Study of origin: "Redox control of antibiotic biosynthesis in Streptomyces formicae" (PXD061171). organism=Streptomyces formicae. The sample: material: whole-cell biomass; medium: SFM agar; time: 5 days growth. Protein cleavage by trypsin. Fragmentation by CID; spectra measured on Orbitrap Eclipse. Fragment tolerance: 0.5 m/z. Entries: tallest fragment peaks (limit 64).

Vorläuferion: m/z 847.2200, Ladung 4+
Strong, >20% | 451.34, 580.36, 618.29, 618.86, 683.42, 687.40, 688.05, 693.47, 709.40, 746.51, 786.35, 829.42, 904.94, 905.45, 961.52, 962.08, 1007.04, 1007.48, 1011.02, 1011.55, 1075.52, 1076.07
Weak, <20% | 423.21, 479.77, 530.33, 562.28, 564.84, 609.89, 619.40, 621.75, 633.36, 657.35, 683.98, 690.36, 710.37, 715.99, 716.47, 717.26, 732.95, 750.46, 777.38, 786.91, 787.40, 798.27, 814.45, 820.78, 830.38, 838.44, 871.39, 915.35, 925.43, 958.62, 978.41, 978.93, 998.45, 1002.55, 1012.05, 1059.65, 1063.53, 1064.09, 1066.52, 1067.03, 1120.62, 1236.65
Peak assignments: 451.34 is y1, 580.36 is y2, 709.40 is y3, 838.44 is y4, 925.43 is y5, 1236.65 is y8, 618.86 is y8²⁺, 683.42 is y9²⁺, 732.95 is y10²⁺, 1007.04 is y15²⁺, 1063.53 is y16²⁺, 1120.62 is y17²⁺, 633.36 is b3, 746.51 is b4, 958.62 is b6, 1059.65 is b7, 687.40 is b10²⁺, 904.94 is b14²⁺, 961.52 is b15²⁺, 1011.02 is b16²⁺, 1075.52 is b17²⁺, 750.46 is b12-H2O²⁺, 710.37 is y3 13C
Best hit: [TMTpro]-NTILVLTSNLGSQYLVEPLTSEEEK[TMTpro]
How sure: 0.99
PTMs: a TMTpro tag on the N-terminus and a TMTpro tag on K25 | Elemental formula: C138[13C]14H251N31[15N]4O50 | Theoretical neutral mass: 3384.8525 Da | Precursor error: -0.5 ppm | Bonds covered: 16 of 24 | Protein match: Chaperone protein ClpB (clpB, A0A291QCB4) | Species: Streptomyces formicae | Precursor neutral mass: 3384.851 Da